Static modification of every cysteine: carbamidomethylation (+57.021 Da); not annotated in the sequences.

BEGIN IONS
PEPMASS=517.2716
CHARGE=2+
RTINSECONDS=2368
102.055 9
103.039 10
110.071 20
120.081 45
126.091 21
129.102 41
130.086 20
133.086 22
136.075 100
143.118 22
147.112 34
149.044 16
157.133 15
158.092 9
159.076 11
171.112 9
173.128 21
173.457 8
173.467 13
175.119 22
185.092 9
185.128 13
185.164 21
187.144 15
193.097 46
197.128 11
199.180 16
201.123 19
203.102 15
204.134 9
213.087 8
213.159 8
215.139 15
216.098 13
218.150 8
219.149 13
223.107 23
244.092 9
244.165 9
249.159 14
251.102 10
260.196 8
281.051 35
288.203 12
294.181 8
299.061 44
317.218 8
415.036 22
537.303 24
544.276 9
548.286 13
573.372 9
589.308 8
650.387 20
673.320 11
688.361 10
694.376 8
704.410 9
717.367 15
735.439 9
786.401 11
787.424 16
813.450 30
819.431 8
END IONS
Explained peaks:
129.102 → y1-H2O
130.086 → y1-NH3
136.075 → imm(Y)
147.112 → y1
193.097 → a2
260.196 → y2
317.218 → y3
537.303 → y5
650.387 → y6
813.450 → y7
Putative peptide: GYYLGYGIK
Probability: 0.99
Also possible: none found
Precursor error: +0.6 ppm; Matched intensity: 30%; Bonds covered: 6 of 8; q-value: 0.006; Measured neutral mass: 1032.529 Da; Stretches of unproven order: G1-Y2, G5-Y6

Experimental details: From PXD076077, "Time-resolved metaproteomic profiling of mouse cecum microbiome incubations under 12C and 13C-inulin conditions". Proteolytic enzyme: trypsin. For these measurements the instrument was Orbitrap Fusion and fragmentation was done by HCD.